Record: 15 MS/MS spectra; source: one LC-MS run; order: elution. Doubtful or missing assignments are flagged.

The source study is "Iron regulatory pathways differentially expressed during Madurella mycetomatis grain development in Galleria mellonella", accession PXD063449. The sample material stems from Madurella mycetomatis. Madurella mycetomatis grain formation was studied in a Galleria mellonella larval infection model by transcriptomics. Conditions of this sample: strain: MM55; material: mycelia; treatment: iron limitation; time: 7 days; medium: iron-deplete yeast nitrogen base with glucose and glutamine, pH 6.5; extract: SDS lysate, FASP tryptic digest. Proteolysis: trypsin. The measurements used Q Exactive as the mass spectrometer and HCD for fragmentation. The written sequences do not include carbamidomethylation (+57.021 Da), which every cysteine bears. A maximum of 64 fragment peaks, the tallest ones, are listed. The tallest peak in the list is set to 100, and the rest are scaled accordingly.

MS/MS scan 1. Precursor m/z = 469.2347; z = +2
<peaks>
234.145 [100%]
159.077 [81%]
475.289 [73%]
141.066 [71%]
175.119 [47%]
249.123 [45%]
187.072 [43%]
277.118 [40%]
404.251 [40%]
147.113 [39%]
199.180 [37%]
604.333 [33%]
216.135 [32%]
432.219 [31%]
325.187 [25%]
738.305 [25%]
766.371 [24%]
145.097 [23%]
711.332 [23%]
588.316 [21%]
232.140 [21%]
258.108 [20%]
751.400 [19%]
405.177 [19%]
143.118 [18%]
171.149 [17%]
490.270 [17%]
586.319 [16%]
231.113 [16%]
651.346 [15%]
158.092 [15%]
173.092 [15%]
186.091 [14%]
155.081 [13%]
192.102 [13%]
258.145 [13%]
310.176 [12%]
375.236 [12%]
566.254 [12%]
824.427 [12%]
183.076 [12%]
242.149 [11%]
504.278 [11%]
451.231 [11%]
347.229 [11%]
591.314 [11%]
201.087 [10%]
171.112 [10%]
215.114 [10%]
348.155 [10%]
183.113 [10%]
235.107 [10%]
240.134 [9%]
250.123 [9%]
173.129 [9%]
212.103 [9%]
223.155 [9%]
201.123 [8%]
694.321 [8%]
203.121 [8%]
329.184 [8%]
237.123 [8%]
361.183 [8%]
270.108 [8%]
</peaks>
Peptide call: ADFEAKEK
Certainty: probable
Other contenders: none
Modified residues: none; Precursor mass error: -0.4 ppm; Organism: Madurella mycetomatis; Observed mass: 936.455 Da; Residues the ladder does not order: A1-D2, K6-E7
Fragment matches: 147.113 is y1 | 404.251 is y3 | 475.289 is y4 | 604.333 is y5 | 751.400 is y6 | 187.072 is b2 | 258.145 is y2-18 | 586.319 is y5-18 | 159.077 is a2 | 329.184 is internal-EAK | 348.155 is internal-FEA

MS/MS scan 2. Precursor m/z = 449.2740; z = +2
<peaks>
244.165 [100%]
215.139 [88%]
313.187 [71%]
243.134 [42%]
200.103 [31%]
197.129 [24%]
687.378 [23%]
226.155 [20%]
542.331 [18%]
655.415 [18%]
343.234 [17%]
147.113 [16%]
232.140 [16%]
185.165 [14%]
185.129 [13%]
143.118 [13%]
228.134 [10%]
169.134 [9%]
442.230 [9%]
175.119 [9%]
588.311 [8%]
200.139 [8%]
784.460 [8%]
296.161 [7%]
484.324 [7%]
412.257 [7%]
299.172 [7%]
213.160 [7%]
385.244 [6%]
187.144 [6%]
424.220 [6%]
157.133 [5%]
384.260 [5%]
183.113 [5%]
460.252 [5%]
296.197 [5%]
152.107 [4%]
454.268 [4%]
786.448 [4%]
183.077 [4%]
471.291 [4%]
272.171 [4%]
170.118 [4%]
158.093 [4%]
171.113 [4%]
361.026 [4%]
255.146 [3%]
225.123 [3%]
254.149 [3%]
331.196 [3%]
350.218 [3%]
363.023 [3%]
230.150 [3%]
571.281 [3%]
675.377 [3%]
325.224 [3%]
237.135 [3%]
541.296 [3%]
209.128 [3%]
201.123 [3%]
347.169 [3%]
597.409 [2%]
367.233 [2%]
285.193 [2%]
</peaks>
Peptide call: ELVAGALPK
Certainty: outside chance
Other contenders: AILEQPVK (outside chance)
Observed mass: 896.533 Da
Fragment matches (top candidate): 147.113 is y1 | 244.165 is y2 | 655.415 is y7 | 243.134 is b2 | 541.296 is b6 | 226.155 is y2-18 | 225.123 is b2-18 | 215.139 is a2 | 200.103 is internal-AGA | 228.134 is internal-VAG | 299.172 is internal-VAGA | 313.187 is internal-AGAL

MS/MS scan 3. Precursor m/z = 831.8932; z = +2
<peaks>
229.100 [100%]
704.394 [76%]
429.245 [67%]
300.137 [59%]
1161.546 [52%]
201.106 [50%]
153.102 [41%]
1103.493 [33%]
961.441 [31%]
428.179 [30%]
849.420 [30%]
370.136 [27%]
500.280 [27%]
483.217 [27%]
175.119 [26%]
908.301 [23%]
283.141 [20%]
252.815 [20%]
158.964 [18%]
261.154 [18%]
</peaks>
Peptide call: TTPMAPSQDFSAPANK
Certainty: probable
Other contenders: none
Modified residues: none; Precursor mass error: -0.0 ppm; Organism: Madurella mycetomatis; Observed mass: 1661.772 Da; Residues the ladder does not order: T1-A5, P6-S11, P13-A14, N15-K16
Fragment matches: 261.154 is y2 | 429.245 is y4 | 500.280 is y5 | 1161.546 is y11 | 283.141 is internal-PAN | 300.137 is internal-PMA | 428.179 is internal-PSQD

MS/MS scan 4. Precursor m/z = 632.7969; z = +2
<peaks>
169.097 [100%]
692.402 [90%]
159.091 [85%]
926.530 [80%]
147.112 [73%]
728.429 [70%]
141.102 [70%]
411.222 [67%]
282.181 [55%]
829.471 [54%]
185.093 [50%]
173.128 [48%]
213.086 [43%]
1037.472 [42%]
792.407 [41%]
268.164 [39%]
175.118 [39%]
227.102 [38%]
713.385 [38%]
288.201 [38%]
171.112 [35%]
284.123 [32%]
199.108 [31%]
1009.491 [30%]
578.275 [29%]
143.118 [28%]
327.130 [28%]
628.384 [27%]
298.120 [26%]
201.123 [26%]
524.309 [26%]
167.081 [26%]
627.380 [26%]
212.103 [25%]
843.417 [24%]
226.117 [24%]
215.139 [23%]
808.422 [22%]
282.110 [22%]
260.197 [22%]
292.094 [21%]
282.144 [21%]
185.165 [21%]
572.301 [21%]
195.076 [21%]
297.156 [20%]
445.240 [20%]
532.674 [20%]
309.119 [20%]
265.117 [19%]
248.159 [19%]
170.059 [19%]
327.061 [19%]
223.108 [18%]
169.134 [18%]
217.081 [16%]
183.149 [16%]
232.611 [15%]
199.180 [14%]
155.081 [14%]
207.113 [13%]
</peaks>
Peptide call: DPNMDPAIYTK
Certainty: probable
Other contenders: none
Modified residues: none; Precursor mass error: -1.0 ppm; Organism: Madurella mycetomatis; Observed mass: 1263.579 Da; Residues the ladder does not order: D1-P2, M4-D5, P6-A7
Fragment matches: 147.112 is y1 | 248.159 is y2 | 411.222 is y3 | 524.309 is y4 | 692.402 is y6 | 213.086 is b2 | 327.130 is b3 | 195.076 is b2-18 | 309.119 is b3-18 | 185.093 is a2 | 282.181 is internal-PAI | 284.123 is internal-DPA | 445.240 is internal-PAIY

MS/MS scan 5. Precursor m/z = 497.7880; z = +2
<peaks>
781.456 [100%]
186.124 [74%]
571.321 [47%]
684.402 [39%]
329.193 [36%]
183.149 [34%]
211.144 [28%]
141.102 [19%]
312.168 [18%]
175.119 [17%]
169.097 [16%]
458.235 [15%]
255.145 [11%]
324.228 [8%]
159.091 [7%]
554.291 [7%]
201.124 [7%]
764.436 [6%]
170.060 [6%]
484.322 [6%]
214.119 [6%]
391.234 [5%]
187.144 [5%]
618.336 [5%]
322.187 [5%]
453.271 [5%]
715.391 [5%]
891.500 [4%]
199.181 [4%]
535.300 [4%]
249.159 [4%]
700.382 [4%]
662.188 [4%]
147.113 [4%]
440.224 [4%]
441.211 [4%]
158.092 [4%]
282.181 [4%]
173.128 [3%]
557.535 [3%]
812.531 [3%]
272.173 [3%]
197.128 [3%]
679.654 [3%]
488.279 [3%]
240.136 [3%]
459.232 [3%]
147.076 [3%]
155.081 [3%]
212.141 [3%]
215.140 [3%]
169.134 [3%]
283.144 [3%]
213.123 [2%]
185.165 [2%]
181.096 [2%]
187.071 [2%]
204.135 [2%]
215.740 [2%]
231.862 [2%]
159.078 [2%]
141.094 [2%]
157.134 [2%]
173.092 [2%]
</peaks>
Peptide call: LPLDQVGPR
Certainty: outside chance
Other contenders: none
Observed mass: 993.561 Da
Fragment matches: 175.119 is y1 | 272.173 is y2 | 329.193 is y3 | 211.144 is b2 | 324.228 is b3 | 158.092 is y1-17 | 255.145 is y2-17 | 312.168 is y3-17 | 183.149 is a2

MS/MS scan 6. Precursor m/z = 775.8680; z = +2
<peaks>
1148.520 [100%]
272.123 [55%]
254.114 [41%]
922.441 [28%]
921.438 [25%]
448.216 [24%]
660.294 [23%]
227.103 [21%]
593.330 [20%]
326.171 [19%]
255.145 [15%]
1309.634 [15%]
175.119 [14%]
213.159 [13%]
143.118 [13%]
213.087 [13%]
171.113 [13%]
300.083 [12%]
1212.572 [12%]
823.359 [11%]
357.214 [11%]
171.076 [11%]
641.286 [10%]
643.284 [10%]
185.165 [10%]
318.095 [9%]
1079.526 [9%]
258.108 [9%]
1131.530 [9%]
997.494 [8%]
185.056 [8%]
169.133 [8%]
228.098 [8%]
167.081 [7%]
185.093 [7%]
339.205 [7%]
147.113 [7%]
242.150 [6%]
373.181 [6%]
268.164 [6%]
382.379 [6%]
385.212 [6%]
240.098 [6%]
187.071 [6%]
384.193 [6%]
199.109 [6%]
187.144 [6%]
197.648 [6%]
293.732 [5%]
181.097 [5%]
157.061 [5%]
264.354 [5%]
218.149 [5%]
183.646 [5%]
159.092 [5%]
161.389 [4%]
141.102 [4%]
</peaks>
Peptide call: STTIPEVYPDESGR
Certainty: probable
Other contenders: none
Modified residues: none; Precursor mass error: -2.9 ppm; Organism: Madurella mycetomatis; Observed mass: 1549.721 Da; Residues the ladder does not order: S1-I4, P5-V7, P9-D10, E11-G13
Fragment matches: 175.119 is y1 | 448.216 is y4 | 660.294 is y6 | 823.359 is y7 | 1148.520 is y10 | 171.076 is b2-18 | 272.123 is b3-18 | 385.212 is b4-18 | 326.171 is internal-PEV

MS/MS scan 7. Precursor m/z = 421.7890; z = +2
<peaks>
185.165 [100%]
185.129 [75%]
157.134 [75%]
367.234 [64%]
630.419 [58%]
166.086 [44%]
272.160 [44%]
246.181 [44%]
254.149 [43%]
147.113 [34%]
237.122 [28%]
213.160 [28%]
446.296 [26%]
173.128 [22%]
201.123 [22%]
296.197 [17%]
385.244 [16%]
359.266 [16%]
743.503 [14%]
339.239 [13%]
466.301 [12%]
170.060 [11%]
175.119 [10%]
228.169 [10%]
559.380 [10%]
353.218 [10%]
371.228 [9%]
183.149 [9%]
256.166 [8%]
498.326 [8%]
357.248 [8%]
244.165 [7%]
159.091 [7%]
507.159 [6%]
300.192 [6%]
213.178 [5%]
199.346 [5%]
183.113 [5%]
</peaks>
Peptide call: unknown
Observed mass: 841.563 Da

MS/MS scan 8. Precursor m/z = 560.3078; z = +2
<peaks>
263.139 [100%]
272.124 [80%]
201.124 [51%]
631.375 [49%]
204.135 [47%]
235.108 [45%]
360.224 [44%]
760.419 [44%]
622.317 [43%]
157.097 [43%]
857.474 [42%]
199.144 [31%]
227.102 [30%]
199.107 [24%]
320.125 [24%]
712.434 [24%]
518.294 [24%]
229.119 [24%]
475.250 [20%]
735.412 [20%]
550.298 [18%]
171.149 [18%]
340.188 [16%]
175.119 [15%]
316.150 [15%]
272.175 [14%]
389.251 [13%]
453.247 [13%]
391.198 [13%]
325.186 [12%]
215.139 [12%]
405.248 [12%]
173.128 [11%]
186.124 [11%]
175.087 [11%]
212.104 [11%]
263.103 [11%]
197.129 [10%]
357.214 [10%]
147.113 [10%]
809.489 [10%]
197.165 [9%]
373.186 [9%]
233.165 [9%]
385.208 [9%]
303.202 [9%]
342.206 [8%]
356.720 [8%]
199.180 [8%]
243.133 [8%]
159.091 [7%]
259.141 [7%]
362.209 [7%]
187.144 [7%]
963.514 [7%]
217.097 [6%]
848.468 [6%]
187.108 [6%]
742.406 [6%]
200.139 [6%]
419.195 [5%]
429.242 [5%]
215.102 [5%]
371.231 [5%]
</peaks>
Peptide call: no confident match
Observed mass: 1118.601 Da

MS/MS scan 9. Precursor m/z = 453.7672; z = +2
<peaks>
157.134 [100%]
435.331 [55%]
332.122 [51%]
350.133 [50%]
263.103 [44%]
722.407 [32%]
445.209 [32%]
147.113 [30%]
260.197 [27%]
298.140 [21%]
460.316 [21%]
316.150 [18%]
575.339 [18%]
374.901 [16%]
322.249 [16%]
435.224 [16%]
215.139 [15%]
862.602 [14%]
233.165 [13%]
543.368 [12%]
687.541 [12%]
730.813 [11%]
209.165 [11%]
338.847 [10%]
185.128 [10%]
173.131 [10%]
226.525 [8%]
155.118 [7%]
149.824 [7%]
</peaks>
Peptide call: ALFDSLIK
Certainty: probable
Other contenders: none
Modified residues: none; Precursor mass error: -2.6 ppm; Organism: Madurella mycetomatis; Observed mass: 905.520 Da; Residues the ladder does not order: A1-L2, S5-L6
Fragment matches: 147.113 is y1 | 260.197 is y2 | 460.316 is y4 | 575.339 is y5 | 722.407 is y6 | 185.128 is b2 | 157.134 is a2 | 298.140 is internal-DSL-18 | 316.150 is internal-DSL | 332.122 is internal-FDS-18 | 350.133 is internal-FDS

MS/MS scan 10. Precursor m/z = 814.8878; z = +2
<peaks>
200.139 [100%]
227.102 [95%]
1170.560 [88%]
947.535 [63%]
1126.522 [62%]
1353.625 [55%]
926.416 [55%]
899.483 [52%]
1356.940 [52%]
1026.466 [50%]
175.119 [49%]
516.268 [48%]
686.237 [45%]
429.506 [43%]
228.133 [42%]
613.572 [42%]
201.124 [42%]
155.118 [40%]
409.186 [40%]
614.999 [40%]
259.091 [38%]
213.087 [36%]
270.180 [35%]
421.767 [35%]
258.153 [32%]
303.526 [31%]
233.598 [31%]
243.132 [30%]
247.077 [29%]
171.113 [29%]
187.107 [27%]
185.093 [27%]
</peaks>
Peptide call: no confident match
Observed mass: 1627.761 Da

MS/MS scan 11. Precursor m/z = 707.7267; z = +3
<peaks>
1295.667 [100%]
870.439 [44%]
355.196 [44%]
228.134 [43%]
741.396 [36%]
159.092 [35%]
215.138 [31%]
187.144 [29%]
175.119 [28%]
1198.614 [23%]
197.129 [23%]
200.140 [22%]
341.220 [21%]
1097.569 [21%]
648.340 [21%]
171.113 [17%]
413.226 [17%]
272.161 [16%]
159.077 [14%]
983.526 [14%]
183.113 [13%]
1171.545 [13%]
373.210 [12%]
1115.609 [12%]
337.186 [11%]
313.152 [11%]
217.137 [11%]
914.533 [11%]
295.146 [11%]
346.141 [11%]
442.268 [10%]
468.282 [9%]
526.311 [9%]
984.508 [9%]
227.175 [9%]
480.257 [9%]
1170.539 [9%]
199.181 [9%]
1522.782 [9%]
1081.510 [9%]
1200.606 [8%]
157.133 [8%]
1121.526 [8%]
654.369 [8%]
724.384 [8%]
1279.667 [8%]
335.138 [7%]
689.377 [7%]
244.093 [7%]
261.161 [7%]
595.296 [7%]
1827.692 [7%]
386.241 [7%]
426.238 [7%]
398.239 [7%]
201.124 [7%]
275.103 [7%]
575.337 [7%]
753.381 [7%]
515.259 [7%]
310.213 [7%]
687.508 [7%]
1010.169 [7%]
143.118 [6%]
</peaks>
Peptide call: no reliable match
Observed mass: 2120.158 Da

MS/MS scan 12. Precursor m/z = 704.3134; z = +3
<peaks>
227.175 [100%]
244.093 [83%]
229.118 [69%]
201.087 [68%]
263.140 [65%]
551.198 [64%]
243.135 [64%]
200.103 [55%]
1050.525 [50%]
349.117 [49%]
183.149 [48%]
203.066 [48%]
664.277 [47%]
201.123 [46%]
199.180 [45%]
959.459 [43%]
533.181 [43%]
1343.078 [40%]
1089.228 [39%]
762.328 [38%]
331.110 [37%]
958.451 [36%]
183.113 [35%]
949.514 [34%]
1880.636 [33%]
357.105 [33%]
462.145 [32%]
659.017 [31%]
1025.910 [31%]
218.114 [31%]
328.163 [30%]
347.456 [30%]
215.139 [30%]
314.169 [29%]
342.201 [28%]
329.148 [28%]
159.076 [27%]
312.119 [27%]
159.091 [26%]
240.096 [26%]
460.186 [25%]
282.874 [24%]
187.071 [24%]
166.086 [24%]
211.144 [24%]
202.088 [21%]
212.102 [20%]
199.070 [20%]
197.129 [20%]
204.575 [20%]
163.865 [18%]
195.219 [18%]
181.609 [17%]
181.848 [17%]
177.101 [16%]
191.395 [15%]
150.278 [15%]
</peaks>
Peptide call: CSTMAILDAGDSDILSDQQA
Certainty: uncertain
Other contenders: none
Observed mass: 2109.918 Da
Fragment matches: 218.114 is y2 | 349.117 is b3 | 551.198 is b5 | 664.277 is b6 | 200.103 is y2-18 | 201.087 is y2-17 | 328.163 is y3-18 | 329.148 is y3-17 | 958.451 is y9-18 | 331.110 is b3-18 | 462.145 is b4-18 | 533.181 is b5-18 | 244.093 is internal-DAG | 342.201 is internal-ILD | 959.459 is y9-18 iso1

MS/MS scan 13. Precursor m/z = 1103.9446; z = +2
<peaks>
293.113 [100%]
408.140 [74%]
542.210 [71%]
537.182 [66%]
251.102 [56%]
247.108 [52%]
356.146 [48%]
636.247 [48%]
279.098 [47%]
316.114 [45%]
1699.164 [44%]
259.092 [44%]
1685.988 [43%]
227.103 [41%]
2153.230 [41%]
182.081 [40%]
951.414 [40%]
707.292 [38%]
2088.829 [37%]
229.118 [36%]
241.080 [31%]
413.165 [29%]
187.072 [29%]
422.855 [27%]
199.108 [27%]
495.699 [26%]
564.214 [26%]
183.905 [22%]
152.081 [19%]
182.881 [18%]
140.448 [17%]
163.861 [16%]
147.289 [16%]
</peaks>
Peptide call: DYEEVAADSFEPEEGEVEY
Certainty: probable
Other contenders: none
Modified residues: none; Precursor mass error: -0.2 ppm; Organism: Madurella mycetomatis; Observed mass: 2205.875 Da; Residues the ladder does not order: D1-Y2, A7-E18
Fragment matches: 182.081 is y1 | 279.098 is b2 | 408.140 is b3 | 537.182 is b4 | 636.247 is b5 | 707.292 is b6 | 293.113 is y2-18 | 251.102 is a2 | 316.114 is internal-EEG | 356.146 is internal-EPE | 413.165 is internal-PEEG | 542.210 is internal-PEEGE

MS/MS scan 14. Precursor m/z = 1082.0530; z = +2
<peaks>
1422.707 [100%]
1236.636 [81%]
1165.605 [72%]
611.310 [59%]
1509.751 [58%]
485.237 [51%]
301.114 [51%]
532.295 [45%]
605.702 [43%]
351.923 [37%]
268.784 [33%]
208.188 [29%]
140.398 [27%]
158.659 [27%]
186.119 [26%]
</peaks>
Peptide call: LTLGENIADAGGLTASFQAWK
Certainty: uncertain
Other contenders: none
Observed mass: 2162.091 Da
Fragment matches: 532.295 is y4 | 1165.605 is y11 | 1236.636 is y12 | 1422.707 is y14 | 611.310 is b6-17 | 301.114 is internal-GEN

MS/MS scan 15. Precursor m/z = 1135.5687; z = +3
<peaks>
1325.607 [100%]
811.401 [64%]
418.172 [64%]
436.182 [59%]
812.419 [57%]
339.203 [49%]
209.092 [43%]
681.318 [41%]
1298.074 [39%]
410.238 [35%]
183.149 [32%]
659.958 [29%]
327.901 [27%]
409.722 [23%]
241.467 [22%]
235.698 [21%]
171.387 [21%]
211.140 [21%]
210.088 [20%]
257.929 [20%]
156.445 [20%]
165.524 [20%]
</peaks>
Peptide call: [Gln->pyro-Glu]-QPGSTNIPIQAIGLSLYETLPNSTDHAVEEAR
Certainty: uncertain
Other contenders: none
Observed mass: 3403.684 Da
Fragment matches: 811.401 is y7 | 1325.607 is y12 | 209.092 is b2 | 681.318 is b7 | 436.182 is b5-18 | 339.203 is internal-PIQ | 410.238 is internal-PIQA